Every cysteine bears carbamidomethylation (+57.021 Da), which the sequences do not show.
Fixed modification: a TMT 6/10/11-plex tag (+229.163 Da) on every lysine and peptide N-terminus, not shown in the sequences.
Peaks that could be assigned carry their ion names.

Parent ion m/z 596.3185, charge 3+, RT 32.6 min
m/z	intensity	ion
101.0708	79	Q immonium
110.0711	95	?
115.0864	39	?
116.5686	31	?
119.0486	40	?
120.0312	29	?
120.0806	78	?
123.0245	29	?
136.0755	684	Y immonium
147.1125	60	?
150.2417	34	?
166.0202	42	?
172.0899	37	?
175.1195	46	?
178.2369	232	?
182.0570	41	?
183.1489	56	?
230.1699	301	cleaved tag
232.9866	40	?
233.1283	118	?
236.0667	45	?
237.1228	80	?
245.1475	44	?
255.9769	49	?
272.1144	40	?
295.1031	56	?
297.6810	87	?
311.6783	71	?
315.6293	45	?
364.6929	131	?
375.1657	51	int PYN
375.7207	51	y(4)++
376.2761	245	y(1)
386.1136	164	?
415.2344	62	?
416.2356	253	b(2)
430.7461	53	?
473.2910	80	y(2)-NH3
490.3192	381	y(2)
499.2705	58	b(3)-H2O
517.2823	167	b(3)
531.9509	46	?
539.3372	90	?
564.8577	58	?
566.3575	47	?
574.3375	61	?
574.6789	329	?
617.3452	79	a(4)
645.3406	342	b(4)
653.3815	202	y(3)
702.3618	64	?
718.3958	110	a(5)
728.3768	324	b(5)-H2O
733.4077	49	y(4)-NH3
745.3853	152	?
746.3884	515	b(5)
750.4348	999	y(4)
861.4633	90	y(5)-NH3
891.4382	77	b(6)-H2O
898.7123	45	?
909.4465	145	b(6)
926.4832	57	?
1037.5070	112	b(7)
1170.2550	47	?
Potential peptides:
  ADTQTYQPYNK [99%]
Formula: C74[13C]8H125N17[15N]2O25 | Monoisotopic mass: 1785.9303 Da | Mass error: +1.9 ppm | Matched intensity: 64% | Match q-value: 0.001 | Neutral mass: 1785.934 Da

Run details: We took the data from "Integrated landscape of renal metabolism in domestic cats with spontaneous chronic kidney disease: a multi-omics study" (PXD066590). Species sampled: Felis catus. Experimental condition: material: kidney medulla. The digest was prepared with trypsin. Instrument for these spectra: Orbitrap Fusion Lumos.